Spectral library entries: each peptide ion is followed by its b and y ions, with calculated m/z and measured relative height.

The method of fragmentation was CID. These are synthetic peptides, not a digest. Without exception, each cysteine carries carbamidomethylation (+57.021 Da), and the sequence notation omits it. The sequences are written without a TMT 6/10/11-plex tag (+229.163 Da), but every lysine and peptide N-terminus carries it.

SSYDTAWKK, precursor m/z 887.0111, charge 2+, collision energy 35
317.202/5 (b1); 376.276/40 (y1); 404.234/2 (b2); 495.829/3 (y4(2+)); 546.352/59 (y5(2+)); 567.298/9 (b3); 603.866/1 (y6(2+)); 682.325/100 (b4)
685.398/6 (y7(2+)); 699.377/26 (b8(2+)); 728.914/10 (y8(2+)); 733.534/26 (y2); 783.372/14 (b5); 854.409/56 (b6); 919.613/28 (y3); 990.650/11 (y4)
1040.489/14 (b7); 1091.698/95 (y5); 1206.725/13 (y6); 1369.788/7 (y7); 1397.747/16 (b8); 1456.820/9 (y8)

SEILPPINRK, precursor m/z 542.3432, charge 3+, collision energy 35
188.642/2 (y1(2+)); 266.692/1 (y2(2+)); 317.202/9 (b1); 323.714/3 (y3(2+)); 376.276/24 (y1); 380.256/1 (y4(2+)); 428.782/5 (y5(2+)); 446.245/34 (b2)
477.308/90 (y6(2+)); 532.377/4 (y2); 533.850/12 (y7(2+)); 559.329/49 (b3); 590.392/57 (y8(2+)); 625.377/10 (b9(2+)); 646.420/7 (y3); 654.914/21 (y9(2+))
672.413/100 (b4); 759.504/1 (y4); 769.466/1 (b5); 856.557/8 (y5); 953.609/32 (y6); 979.603/2 (b7); 1066.693/3 (y7); 1093.646/1 (b8)

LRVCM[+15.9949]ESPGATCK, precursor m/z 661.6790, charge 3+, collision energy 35
250.181/3 (b2(2+)); 268.657/4 (y2(2+)); 299.716/2 (b3(2+)); 319.181/7 (y3(2+)); 343.254/3 (b1); 354.699/1 (y4(2+)); 376.276/29 (y1); 379.731/6 (b4(2+))
431.736/100 (y6(2+)); 453.249/6 (b5(2+)); 475.252/13 (y7(2+)); 499.355/2 (b2); 517.770/66 (b6(2+)); 536.306/54 (y2); 539.774/2 (y8(2+)); 561.286/93 (b7(2+))
598.424/5 (b3); 609.812/20 (b8(2+)); 637.354/61 (y3); 673.842/37 (b10(2+)); 693.307/5 (y10(2+)); 708.391/20 (y4); 724.365/16 (b11(2+)); 742.841/2 (y11(2+))
758.454/5 (b4); 765.413/33 (y5); 804.381/6 (b12(2+)); 820.891/5 (y12(2+)); 862.465/74 (y6); 905.490/13 (b5); 949.497/34 (y7); 1034.532/5 (b6)
1078.540/3 (y8); 1121.564/23 (b7); 1275.639/1 (b9); 1346.676/3 (b10)

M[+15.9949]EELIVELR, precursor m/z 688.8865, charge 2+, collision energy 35
288.203/100 (y2); 377.206/6 (b1); 417.246/3 (y3); 500.787/2 (y8(2+)); 506.248/13 (b2); 516.314/6 (y4); 629.398/6 (y5); 635.291/15 (b3)
742.482/17 (y6); 748.375/10 (b4); 861.459/18 (b5); 871.525/16 (y7); 960.527/16 (b6); 1000.567/10 (y8); 1089.570/82 (b7); 1202.654/9 (b8)

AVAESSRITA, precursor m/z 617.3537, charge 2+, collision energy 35
191.103/3 (y2); 301.207/33 (b1); 400.276/32 (b2); 460.288/3 (y4); 465.764/100 (b7(2+)); 471.313/23 (b3); 522.306/15 (b8(2+)); 547.320/8 (y5)
572.830/34 (b9(2+)); 600.355/63 (b4); 634.352/49 (y6); 687.387/14 (b5); 763.394/14 (y7); 774.419/9 (b6); 834.432/42 (y8); 933.500/39 (y9)
1043.605/3 (b8)

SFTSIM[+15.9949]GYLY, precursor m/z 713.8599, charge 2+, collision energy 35
295.165/43 (y2); 458.229/3 (y3); 464.271/7 (b2); 515.250/10 (y4); 565.318/23 (b3); 652.350/7 (b4); 662.285/27 (y5); 765.434/33 (b5)
775.370/7 (y6); 862.401/7 (y7); 912.470/27 (b6); 963.449/3 (y8); 969.491/20 (b7); 1132.555/100 (b8); 1245.639/3 (b9)

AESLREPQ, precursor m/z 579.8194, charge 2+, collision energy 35
244.129/37 (y2); 301.207/15 (b1); 321.682/1 (y5(2+)); 373.172/5 (y3); 393.737/79 (b5(2+)); 429.719/4 (y7(2+)); 430.250/38 (b2); 458.258/100 (b6(2+))
506.785/55 (b7(2+)); 517.282/25 (b3); 529.273/10 (y4); 630.366/21 (b4); 642.357/6 (y5); 729.389/39 (y6); 786.467/11 (b5); 858.432/20 (y7)
915.510/8 (b6); 1012.562/3 (b7)